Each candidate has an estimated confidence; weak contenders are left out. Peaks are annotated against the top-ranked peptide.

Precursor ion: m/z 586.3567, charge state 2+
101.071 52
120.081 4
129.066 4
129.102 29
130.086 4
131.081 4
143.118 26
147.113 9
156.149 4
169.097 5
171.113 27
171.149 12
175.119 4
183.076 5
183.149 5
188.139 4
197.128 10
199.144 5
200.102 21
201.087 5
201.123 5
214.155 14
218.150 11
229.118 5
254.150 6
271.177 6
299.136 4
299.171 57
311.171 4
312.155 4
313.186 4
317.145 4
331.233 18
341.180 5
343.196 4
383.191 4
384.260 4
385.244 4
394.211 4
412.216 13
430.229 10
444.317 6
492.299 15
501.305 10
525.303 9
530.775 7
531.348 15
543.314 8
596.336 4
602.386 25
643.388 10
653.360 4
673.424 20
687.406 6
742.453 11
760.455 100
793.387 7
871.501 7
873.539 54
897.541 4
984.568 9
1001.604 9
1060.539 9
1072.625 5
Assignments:
147.113 → y1 +K
218.150 → y2 +A
331.233 → y3 +I
444.317 → y4 +I
531.348 → y5 +S
602.386 → y6 +A
673.424 → y7 +A
760.455 → y8 +S
873.539 → y9 +I
1001.604 → y10 +Q
501.305 → y10++
1072.625 → y11 +A
171.113 → b2 +VA
299.171 → b3 +Q
129.102 → y1-H2O
130.086 → y1-NH3
201.123 → y2-NH3
984.568 → y10-NH3
492.299 → y10-H2O++
143.118 → a2
271.177 → a3
200.102 → AQ internal
313.186 → AQI internal
317.145 → SAAS internal
343.196 → ISAA internal
385.244 → ASII internal
101.071 → Imm-Q
Potential peptides:
1) VAQISAASIIAK, almost certain
Molecular formula: C52H94N14O16
Theoretical neutral mass: 1170.6972 Da
Mass error: +1.4 ppm
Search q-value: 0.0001
Protein's organism: Vibrio cholerae
Precursor neutral mass: 1170.699 Da

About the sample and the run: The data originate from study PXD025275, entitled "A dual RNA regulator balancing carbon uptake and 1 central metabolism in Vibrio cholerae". The origin of the sample is Vibrio cholerae O1 biovar El Tor str. N16961. Anti-FLAG co-immunoprecipitation from mid-log LB cultures; SP3 cleanup, reduction, alkylation, trypsin digestion; nanoLC on Acclaim PepMap C18 (50 cm) coupled to Q Exactive Plus; Proteome Discoverer SequestHT search. Sample details: material: cell lysate immunoprecipitate; genotype: wild type with SPA-tagged vcdP over-expression plasmid; treatment: anti-FLAG pull-down; medium: LB; time: mid-log phase. The proteins underwent trypsin digestion. Instrument: Q Exactive Plus, HCD.